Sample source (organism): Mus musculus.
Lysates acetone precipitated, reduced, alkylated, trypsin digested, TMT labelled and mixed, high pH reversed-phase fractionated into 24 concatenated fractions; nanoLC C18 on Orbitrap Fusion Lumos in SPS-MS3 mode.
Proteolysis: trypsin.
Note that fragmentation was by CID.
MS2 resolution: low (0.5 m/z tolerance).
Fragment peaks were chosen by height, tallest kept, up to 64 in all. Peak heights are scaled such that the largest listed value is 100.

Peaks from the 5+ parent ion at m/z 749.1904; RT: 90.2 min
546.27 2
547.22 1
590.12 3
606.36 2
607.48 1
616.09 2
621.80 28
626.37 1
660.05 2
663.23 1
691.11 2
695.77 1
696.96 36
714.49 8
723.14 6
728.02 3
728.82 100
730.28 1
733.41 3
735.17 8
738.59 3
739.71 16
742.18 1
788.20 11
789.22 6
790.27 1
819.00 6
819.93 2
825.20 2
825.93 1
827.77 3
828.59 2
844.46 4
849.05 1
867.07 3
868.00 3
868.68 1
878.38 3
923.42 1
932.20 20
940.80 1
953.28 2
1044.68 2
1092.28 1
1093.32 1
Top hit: [TMT6plex]-TASTPTPPQTGGSLEPQPNGESPQVAVIIRPDDR - 0.90
Mods: a TMT 6/10/11-plex tag on the N-terminus
Monoisotopic mass: 3740.9172 Da
Mass error: -0.4 ppm
Bonds covered: 6 of 33
Protein's organism: Mus musculus
Neutral mass: 3740.916 Da
Peak assignments: [(733.41, "y(13)++"), (932.20, "y(17)++"), (621.80, "y(17)+++"), (1044.68, "y(19)++"), (696.96, "y(19)+++"), (739.71, "y(20)+++"), (953.28, "y(27)+++"), (788.20, "b(6)"), (789.22, "b(6) 13C")]